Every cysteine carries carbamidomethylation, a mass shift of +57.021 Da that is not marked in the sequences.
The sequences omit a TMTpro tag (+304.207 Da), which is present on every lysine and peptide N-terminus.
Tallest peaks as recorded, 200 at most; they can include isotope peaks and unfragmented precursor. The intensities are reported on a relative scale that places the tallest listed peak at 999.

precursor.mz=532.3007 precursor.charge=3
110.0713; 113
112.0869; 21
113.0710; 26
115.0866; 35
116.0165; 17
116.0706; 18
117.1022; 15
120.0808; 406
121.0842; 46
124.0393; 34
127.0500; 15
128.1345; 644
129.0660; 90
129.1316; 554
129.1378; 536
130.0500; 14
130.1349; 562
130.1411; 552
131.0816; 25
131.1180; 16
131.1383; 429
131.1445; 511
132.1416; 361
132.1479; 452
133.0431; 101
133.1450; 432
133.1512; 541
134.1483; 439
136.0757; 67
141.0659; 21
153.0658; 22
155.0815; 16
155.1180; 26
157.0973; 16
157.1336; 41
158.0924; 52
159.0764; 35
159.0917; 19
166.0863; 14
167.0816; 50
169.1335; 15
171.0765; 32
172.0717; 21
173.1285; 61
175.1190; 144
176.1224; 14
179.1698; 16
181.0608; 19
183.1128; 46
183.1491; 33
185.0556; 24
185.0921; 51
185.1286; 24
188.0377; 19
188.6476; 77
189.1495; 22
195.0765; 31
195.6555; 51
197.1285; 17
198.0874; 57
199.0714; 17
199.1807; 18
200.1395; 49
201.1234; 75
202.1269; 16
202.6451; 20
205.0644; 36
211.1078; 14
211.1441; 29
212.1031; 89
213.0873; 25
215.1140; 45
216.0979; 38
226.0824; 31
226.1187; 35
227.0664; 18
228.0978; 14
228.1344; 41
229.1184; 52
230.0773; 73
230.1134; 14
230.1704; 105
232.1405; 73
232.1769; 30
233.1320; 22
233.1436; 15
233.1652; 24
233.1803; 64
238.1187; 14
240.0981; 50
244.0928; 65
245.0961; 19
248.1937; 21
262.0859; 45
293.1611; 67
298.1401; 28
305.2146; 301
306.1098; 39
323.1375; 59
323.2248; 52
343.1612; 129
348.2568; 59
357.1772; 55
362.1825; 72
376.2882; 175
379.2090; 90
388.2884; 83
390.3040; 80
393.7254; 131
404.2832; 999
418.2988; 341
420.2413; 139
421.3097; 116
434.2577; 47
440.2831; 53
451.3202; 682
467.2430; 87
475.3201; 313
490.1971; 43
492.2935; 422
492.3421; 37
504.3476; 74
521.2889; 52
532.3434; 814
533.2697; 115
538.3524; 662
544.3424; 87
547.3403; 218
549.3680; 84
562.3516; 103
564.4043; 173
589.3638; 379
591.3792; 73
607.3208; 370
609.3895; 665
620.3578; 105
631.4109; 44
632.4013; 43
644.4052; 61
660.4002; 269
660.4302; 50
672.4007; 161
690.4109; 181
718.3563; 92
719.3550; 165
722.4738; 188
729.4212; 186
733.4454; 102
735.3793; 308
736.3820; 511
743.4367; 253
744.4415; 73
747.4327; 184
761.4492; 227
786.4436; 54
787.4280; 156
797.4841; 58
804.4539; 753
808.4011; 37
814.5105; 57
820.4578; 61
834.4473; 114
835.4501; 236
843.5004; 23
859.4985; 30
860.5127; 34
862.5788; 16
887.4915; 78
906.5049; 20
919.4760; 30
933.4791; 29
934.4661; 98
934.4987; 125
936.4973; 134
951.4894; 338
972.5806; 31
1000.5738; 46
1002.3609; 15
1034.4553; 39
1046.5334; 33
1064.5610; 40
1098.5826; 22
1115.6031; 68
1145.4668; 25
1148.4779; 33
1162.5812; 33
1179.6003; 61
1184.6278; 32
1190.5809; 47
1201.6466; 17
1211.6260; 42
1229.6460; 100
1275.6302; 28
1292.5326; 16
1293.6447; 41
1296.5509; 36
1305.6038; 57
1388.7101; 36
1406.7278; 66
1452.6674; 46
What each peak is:
| m/z | ion |
|---|---|
| 175.1190 | y1+ +R |
| 232.1405 | y2+ +G |
| 379.2090 | y3+ +F |
| 492.2935 | y4+ +L |
| 607.3208 | y5+ +D |
| 735.3793 | y6+ +Q |
| 834.4473 | y7+ +V |
| 404.2832 | b1+ +V |
| 660.4002 | b3+ +QQ |
| 761.4492 | b4+ +T |
| 860.5127 | b5+ +V |
| 158.0924 | y1-NH3+ |
| 215.1140 | y2-NH3+ |
| 362.1825 | y3-NH3+ |
| 718.3563 | y6-NH3+ |
| 1046.5334 | y9-NH3+ |
| 743.4367 | b4-H2O+ |
| 376.2882 | a1+ |
| 504.3476 | a2+ |
| 632.4013 | a3+ |
| 343.1612 | int. VQD |
| 357.1772 | int. QDL |
| 112.0869 | imm R-NH3 |
| 120.0808 | imm F |
| 305.2146 | intact tag |
| 128.1345 | reporter |
| 129.1316 | reporter |
| 129.1378 | reporter |
| 130.1349 | reporter |
| 130.1411 | reporter |
| 131.1383 | reporter |
| 131.1445 | reporter |
| 132.1416 | reporter |
| 132.1479 | reporter |
| 133.1450 | reporter |
| 133.1512 | reporter |
| 134.1483 | reporter |
| 121.0842 | imm F M+1 |
| 176.1224 | y1+ M+1 |
| 233.1436 | y2+ M+1 |
| 744.4415 | b4-H2O+ M+1 |
Match: VQQTVQDLFGR (99%)
Modified residues: only the fixed ones | Molecular formula: C64[13C]7H116N18[15N]2O21 | Calculated monoisotopic mass: 1593.8799 Da | Explained intensity: 44% | Cleavages seen: 9 of 10 | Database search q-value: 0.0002 | Measured neutral mass: 1593.880 Da | Order not shown by the fragments: none

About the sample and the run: Sample source (organism): Rattus norvegicus. Conditions of this sample: material: hippocampus; time: aged (70 weeks old at start); tmt mix: ethanol gavage and water gavage rats; fraction: 9. Protease: trypsin. Spectra from Q Exactive HF.